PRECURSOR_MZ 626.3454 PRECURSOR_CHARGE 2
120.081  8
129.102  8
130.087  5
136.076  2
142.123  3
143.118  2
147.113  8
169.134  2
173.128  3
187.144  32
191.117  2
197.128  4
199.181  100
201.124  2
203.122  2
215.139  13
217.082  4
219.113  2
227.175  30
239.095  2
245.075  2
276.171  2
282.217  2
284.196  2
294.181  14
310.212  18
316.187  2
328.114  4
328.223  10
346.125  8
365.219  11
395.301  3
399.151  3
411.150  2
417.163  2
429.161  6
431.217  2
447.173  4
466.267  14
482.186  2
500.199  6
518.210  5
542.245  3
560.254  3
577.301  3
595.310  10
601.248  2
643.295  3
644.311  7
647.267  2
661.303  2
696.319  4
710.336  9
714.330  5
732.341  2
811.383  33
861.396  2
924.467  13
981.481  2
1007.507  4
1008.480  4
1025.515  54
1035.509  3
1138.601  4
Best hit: IITITDETAFK (99%)
Elemental formula: C57H94N12O19 | Order not shown by the fragments: none
Peak labels:
120.081  8 <imm. F>
129.102  8 <y1-H2O>
130.087  5 <y1-NH3>
136.076  2 <unknown>
142.123  3 <unknown>
143.118  2 <unknown>
147.113  8 <y1>
169.134  2 <unknown>
173.128  3 <unknown>
187.144  32 <internal IT-CO>
191.117  2 <internal AF-CO>
197.128  4 <internal IT-H2O>
199.181  100 <a2>
201.124  2 <unknown>
203.122  2 <unknown>
215.139  13 <internal IT>
217.082  4 <internal TD>
219.113  2 <internal AF>
227.175  30 <b2>
239.095  2 <unknown>
245.075  2 <internal DE>
276.171  2 <y2-H2O>
282.217  2 <unknown>
284.196  2 <unknown>
294.181  14 <y2>
310.212  18 <b3-H2O>
316.187  2 <internal TIT>
328.114  4 <internal TDE-H2O>
328.223  10 <b3>
346.125  8 <internal TDE>
365.219  11 <y3>
395.301  3 <unknown>
399.151  3 <unknown>
411.150  2 <unknown>
417.163  2 <internal DETA>
429.161  6 <unknown>
431.217  2 <internal TITD>
447.173  4 <internal TDET>
466.267  14 <y4>
482.186  2 <unknown>
500.199  6 <unknown>
518.210  5 <unknown>
542.245  3 <unknown>
560.254  3 <unknown>
577.301  3 <y5-H2O>
595.310  10 <y5>
601.248  2 <unknown>
643.295  3 <unknown>
644.311  7 <unknown>
647.267  2 <unknown>
661.303  2 <unknown>
696.319  4 <unknown>
710.336  9 <y6>
714.330  5 <unknown>
732.341  2 <unknown>
811.383  33 <y7>
861.396  2 <unknown>
924.467  13 <y8>
981.481  2 <unknown>
1007.507  4 <y9-H2O>
1008.480  4 <y9-NH3>
1025.515  54 <y9>
1035.509  3 <unknown>
1138.601  4 <y10>

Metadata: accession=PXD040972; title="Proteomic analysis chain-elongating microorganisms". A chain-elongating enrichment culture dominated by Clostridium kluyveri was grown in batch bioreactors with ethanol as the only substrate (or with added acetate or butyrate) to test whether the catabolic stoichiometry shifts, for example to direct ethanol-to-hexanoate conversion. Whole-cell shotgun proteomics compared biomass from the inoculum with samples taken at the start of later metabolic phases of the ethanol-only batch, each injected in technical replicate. The sample: organism: Clostridium kluyveri-dominated enrichment culture; material: cell pellet; medium: mineral medium. The proteins had been digested by trypsin. Instrument used: Q Exactive. Fragmentation used: HCD.